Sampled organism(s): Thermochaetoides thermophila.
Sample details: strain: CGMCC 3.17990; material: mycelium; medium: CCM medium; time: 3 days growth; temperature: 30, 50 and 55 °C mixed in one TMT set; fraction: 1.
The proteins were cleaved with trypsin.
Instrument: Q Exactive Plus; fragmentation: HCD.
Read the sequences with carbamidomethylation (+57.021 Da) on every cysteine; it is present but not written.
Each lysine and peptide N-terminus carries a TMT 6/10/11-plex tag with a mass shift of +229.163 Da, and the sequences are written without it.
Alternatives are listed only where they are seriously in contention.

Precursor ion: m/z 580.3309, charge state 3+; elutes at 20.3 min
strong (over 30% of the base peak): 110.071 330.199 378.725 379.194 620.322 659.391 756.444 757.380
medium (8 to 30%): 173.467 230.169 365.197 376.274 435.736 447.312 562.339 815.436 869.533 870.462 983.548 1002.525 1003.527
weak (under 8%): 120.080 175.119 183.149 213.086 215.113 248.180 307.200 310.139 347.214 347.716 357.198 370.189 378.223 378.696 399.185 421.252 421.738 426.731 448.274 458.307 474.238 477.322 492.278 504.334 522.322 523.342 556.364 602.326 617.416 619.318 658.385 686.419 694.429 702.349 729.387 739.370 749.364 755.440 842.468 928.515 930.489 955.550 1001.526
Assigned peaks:
b5(2+): 379.19
y5: 756.44
b4: 620.32
y5(2+): 378.73
b5: 757.38
y4: 659.39
Imm-H: 110.07
y4(2+): 330.20
y2: 447.31
b6: 870.46
b6(2+): 435.74
y3: 562.34
b7: 983.55
y1: 376.27
y6: 869.53
intact tag: 230.17
a5: 729.39
a6: 842.47
b7(2+): 492.28
b5-H2O(2+): 370.19
a7: 955.55
Imm-F: 120.08
b5-H2O: 739.37
internal PPD: 310.14
b2: 448.27
internal PD: 213.09
b6-H2O(2+): 426.73
Best hit: AFGDHILPPDAK
Assignment confidence: firm, 99%
Other candidates: none
Modified residues: only the fixed ones | Molecular formula: C75[13C]8H129N17[15N]2O21 | Theoretical neutral mass: 1737.9820 Da | Precursor error: -6.4 ppm | Share of listed intensity explained: 81% | Cleavages seen: 9 of 11 | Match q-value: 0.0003 | Protein: 37S ribosomal protein S35, mitochondrial (CTHT_0011390, G0S0V6) | Stretches of unproven order: A1-F2, G3-D4